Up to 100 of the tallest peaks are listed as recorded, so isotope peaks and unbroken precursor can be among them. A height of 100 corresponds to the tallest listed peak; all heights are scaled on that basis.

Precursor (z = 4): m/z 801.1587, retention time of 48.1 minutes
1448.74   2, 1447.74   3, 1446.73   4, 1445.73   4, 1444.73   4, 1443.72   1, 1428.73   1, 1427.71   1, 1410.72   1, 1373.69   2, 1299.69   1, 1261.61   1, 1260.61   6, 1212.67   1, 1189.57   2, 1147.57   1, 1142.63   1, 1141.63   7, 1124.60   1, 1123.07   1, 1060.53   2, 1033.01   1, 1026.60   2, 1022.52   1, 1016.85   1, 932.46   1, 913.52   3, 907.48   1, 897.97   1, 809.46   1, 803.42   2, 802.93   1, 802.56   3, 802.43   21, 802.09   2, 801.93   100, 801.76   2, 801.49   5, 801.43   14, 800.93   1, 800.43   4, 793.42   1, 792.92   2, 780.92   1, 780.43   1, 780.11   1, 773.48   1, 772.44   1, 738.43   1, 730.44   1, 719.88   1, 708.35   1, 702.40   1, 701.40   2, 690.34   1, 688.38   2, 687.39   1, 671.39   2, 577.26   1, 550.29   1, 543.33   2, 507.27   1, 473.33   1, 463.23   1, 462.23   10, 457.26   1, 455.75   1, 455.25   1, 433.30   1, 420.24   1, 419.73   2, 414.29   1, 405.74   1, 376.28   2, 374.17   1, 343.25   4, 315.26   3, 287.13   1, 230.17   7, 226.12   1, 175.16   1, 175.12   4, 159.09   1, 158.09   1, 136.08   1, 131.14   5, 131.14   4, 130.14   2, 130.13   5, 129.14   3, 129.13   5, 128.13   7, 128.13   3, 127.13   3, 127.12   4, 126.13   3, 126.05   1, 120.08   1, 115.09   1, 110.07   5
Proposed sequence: (+229.16)-QLTEHAVEGDC(+57.02)DFHILK(+229.16)QDGQFR, probability 85%; something else, probability 15%
Modified residues: a TMT 6/10/11-plex tag on the N-terminus, carbamidomethylation on C11 and a TMT 6/10/11-plex tag on K17
Chemical formula: C134[13C]8H219N37[15N]2O43S
Cleavages seen: 7 of 22
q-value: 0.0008
Source protein: Alpha-2-HS-glycoprotein (Ahsg, P29699)
Position in protein: 104-126
Species: Mus musculus
Order not fixed by the main ion series: Q1-E4, V7-E8, G9-D12, F13-D19, G20-F22
Marked peaks: [(110.07, "imm H"), (120.08, "imm F"), (126.13, "tag reporter"), (127.12, "tag reporter"), (127.13, "tag reporter"), (128.13, "tag reporter"), (128.13, "tag reporter"), (129.13, "tag reporter"), (129.14, "tag reporter"), (130.13, "tag reporter"), (130.14, "tag reporter"), (131.14, "tag reporter"), (131.14, "tag reporter"), (158.09, "y(1)-NH3"), (175.12, "y(1)"), (230.17, "intact tag"), (419.73, "b(5)^2"), (420.24, "b(5)^2 13C"), (455.25, "b(6)^2"), (455.75, "b(6)^2 13C"), (507.27, "y(4)"), (701.40, "b(4)"), (702.40, "b(4) 13C"), (809.46, "y(11)^2"), (1033.01, "y(15)^2")]

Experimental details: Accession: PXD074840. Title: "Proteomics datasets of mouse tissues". Sampled organism(s): Mus musculus. Protease used: trypsin. How were the spectra acquired? On Orbitrap Exploris 240, using HCD.